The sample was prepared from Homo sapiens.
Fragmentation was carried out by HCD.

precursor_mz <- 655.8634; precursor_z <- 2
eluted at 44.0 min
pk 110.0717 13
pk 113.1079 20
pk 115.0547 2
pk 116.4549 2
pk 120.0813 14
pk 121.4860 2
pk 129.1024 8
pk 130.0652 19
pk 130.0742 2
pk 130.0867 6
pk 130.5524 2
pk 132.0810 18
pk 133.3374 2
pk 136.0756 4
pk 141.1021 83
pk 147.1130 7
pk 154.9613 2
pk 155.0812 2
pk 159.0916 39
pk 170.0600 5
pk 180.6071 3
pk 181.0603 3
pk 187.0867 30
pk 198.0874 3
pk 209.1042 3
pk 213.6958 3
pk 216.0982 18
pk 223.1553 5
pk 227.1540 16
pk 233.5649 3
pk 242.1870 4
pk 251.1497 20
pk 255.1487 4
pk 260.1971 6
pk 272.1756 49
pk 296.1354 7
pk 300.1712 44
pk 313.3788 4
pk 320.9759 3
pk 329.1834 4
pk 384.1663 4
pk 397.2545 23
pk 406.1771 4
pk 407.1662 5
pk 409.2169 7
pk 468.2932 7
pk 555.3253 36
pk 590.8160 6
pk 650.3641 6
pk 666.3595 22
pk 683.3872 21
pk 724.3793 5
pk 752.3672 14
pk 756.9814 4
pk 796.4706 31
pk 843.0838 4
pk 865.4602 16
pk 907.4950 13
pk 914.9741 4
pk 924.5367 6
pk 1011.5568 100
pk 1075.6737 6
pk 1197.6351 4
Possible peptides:
1. IWSQLQSAHLK (very strong)
PTMs: none | Chemical formula: C60H95N17O16 | Calculated mass: 1309.7143 Da | Precursor mass error: -1.5 ppm | Backbone bonds with an ion: 10 of 10 | Source protein: N-acetyllactosaminide beta-1,3-N-acetylglucosaminyltransferase 2 (B3GNT2, Q9NY97) | Protein positions: 386-396 | Protein's organism: Homo sapiens | Observed mass: 1309.712 Da | Residues whose order the peaks leave open: none
Fragment matches: 110.0717 imm H | 129.1024 y1-H2O | 130.0867 y1-NH3 | 147.1130 y1 | 159.0916 imm W | 198.0874 int SQ-H2O | 209.1042 int AH | 216.0982 int SQ | 223.1553 int HL-CO | 242.1870 y2-H2O | 251.1497 int HL | 260.1971 y2 | 272.1756 a2 | 296.1354 int SAH | 300.1712 b2 | 329.1834 int SQL | 397.2545 y3 | 409.2169 int SAHL | 468.2932 y4 | 555.3253 y5 | 590.8160 y10-NH3++ | 666.3595 y6-NH3 | 683.3872 y6 | 796.4706 y7 | 907.4950 y8-NH3 | 924.5367 y8 | 1011.5568 y9 | 1197.6351 y10